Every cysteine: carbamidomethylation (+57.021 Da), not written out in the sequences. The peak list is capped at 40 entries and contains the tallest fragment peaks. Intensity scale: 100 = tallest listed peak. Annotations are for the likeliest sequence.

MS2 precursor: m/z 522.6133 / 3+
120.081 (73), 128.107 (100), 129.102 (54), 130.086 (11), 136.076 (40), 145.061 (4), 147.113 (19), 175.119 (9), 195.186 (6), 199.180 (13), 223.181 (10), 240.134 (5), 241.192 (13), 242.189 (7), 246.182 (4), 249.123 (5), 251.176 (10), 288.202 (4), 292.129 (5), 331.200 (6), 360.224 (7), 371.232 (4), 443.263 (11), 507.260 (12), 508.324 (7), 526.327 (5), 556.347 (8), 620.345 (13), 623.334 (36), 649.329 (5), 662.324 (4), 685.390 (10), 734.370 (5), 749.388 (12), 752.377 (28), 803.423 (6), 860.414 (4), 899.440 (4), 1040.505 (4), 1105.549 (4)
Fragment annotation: 147.113 is y1, 246.182 is y2, 360.224 is y3, 507.260 is y4, 620.345 is y5, 749.388 is y6, 1040.505 is y8, 649.329 is y10^2+, 526.327 is b4, 129.102 is y1-H2O, 130.086 is y1-NH3, 443.263 is y4-CH4SO, 556.347 is y5-CH4SO, 685.390 is y6-CH4SO, 860.414 is y7-NH3, 1105.549 is y9-CH4SO, 251.176 is b2-H2O, 128.107 is a1, 241.192 is a2, 242.189 is int(LK), 292.129 is int(YQ), 371.232 is int(LKE), 136.076 is Y immonium
Candidates:
#1 [Acetyl]-LLKEYQELM[Oxidation]NVK: 85%
Mods: acetylation on the N-terminus and oxidation on M9; Calculated monoisotopic mass: 1564.8171 Da; Error: +0.6 ppm; Backbone bonds with an ion: 8 of 11; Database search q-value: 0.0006

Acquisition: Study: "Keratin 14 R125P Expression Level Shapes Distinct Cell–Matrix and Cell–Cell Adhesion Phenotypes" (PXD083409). Sample from Homo sapiens. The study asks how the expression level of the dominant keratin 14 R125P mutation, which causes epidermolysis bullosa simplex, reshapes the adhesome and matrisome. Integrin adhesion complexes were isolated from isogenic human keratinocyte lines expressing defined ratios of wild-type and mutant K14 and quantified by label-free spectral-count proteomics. The digestion used trypsin. Instrument: Q Exactive HF.